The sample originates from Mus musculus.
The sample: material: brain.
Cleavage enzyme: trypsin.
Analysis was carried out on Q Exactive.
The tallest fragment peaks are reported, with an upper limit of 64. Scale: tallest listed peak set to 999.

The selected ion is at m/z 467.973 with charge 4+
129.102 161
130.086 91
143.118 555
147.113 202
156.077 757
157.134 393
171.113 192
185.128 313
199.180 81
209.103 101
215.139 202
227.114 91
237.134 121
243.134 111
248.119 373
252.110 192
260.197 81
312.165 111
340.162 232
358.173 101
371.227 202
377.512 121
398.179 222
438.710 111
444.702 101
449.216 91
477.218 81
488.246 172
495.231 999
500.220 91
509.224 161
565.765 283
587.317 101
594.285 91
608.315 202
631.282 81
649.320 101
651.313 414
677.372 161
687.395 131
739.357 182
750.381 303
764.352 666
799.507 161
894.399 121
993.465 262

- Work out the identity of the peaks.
  * 156.077 = y1
* 227.114 = y2
* 398.179 = y5
* 495.231 = y6
* 248.119 = y6(2+)
* 608.315 = y7
* 739.357 = y8
* 438.710 = y9(2+)
* 488.246 = y10(2+)
* 594.285 = y12(2+)
* 243.134 = b2
* 894.399 = b8
* 993.465 = b9
* 565.765 = b10(2+)
* 377.512 = b10(3+)
* 631.282 = b11(2+)
* 209.103 = y2-H2O
* 215.139 = a2
* 237.134 = VH internal
* 252.110 = NH internal
* 340.162 = PGGGA internal
* 449.216 = PDVH internal

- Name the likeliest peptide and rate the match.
  LENHTSPDVHMLPGGGAH - 99%

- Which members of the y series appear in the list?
  y1, y2, y5, y6, y7, y8, y9, y10 and y12.

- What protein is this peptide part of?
  Potassium voltage-gated channel subfamily B member 1 (Kcnb1, Q03717), residues 832 to 849.

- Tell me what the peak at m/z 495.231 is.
  m/z 495.231: y6, the last 6 residues (PGGGAH), charge 1+.

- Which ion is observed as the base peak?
  The peak at m/z 495.231 is the ion y6, which here means the last 6 residues (PGGGAH), charge 1+.